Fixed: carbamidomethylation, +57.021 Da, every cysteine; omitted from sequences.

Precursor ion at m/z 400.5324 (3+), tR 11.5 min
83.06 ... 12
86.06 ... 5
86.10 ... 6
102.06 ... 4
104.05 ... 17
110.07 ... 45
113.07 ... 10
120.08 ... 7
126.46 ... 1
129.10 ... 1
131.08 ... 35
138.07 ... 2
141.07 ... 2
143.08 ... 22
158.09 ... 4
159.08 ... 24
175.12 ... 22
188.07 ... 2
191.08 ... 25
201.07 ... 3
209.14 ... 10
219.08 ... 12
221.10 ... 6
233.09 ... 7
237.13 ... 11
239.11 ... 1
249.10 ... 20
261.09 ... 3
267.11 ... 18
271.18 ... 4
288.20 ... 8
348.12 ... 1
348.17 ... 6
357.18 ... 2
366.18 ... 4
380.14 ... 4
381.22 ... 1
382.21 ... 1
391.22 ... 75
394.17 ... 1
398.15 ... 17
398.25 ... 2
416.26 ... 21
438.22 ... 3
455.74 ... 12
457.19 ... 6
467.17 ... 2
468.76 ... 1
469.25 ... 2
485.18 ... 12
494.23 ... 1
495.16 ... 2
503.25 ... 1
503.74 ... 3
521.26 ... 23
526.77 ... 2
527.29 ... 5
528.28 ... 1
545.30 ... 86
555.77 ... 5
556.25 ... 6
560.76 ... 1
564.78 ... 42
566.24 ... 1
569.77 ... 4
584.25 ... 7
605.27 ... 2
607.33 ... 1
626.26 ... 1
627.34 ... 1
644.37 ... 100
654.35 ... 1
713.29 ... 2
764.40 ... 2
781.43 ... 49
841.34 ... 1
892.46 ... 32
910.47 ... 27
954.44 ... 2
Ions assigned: y1 +R (175.12); y2 +I (288.20); y3 +Q (416.26); y4 +E (545.30); y5 +V (644.37); y6 +H (781.43); y6^2 (391.22); y7 +E (910.47); y7^2 (455.74); y8^2 +M (521.26); y9^2 +S (564.78); b2 +AS (159.08); y1-NH3 (158.09); y2-NH3 (271.18); y3-H2O (398.25); y4-H2O (527.29); y4-NH3 (528.28); y5-NH3 (627.34); y6-NH3 (764.40); y6-H2O^2 (382.21); y7-H2O (892.46); y9-H2O^2 (555.77); b2-H2O (141.07); a2 (131.08); SM-CO internal (191.08); SM-H2O internal (201.07); HV-CO internal (209.14); SM internal (219.08); ME-CO internal (233.09); HV internal (237.13); EH-CO internal (239.11); EH-H2O internal (249.10); ME internal (261.09); EH internal (267.11); SME internal (348.12); EHV-H2O internal (348.17); VEQ internal (357.18); EHV internal (366.18); MEH-H2O internal (380.14); MEH internal (398.15); SMEH internal (485.18); HVEQ internal (494.23); Imm-L/I (86.10); Imm-E (102.06); Imm-M (104.05); Imm-H (110.07)
Proposed sequence: ASMEHVEQIR
P(correct): 99%
Formula: C49H82N16O17S | Calculated mass: 1198.5765 Da | Matched intensity: 87% | Cleavages seen: 9 of 9 | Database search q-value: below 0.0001 | Source protein: inositol-3-phosphate synthase (SMACR_06543, A0A8S8ZXD5) | Residues: 222-231 | Order not shown by the fragments: none

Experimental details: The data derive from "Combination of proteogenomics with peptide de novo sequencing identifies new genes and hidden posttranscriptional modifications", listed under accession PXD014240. The sample comes from Sordaria macrospora. The sample: strain: R19027 (wild type); genotype: wild type; genome: PRJNA391581; material: mycelium; time: 7 days; medium: BMM liquid medium; method: trypsin digestion, pH 8. Protein cleavage by trypsin.